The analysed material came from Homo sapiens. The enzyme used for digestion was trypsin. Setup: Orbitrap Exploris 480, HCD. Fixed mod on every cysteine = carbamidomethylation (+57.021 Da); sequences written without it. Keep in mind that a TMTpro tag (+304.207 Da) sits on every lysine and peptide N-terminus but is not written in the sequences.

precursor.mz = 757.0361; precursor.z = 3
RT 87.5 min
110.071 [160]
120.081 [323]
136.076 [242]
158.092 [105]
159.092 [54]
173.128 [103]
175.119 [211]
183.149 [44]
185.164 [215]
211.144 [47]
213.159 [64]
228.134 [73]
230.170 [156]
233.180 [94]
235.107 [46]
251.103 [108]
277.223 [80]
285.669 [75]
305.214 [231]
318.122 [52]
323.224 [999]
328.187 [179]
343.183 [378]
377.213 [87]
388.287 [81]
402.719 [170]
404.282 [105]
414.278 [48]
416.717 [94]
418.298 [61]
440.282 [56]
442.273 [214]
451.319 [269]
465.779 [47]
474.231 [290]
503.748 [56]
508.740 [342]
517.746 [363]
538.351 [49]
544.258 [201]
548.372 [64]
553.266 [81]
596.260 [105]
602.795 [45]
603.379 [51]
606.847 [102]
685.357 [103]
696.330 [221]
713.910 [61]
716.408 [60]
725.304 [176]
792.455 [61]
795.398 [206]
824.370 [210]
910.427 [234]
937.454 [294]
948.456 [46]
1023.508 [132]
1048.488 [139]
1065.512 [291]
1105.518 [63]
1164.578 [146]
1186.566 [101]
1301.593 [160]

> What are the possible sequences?
HQDFN(deam)SAVQLVENFCR
Estimated probability: 99%

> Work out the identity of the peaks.
b3²⁺ = 343.183 | b6²⁺ = 517.746 | b6-H2O²⁺ = 508.740 | imm(F) = 120.081 | y7 = 937.454 | y8 = 1065.512 | b5²⁺ = 474.231 | whole tag = 305.214 | int(LV-CO) = 185.164 | b1 = 442.273 | y1 = 175.119 | y6 = 824.370 | b7-H2O²⁺ = 544.258 | y5 = 725.304 | imm(H) = 110.071 | y9 = 1164.578 | y8-NH3 = 1048.488 | y4 = 596.260 | y1-NH3 = 158.092 | b3 = 685.357 | b4²⁺ = 416.717 | b7²⁺ = 553.266 | b2²⁺ = 285.669 | int(VQ) = 228.134 | int(LV) = 213.159 | b7 = 1105.518 | int(VQLV) = 440.282 | y2-NH3 = 318.122 | a1 = 414.278 | b8²⁺ = 602.795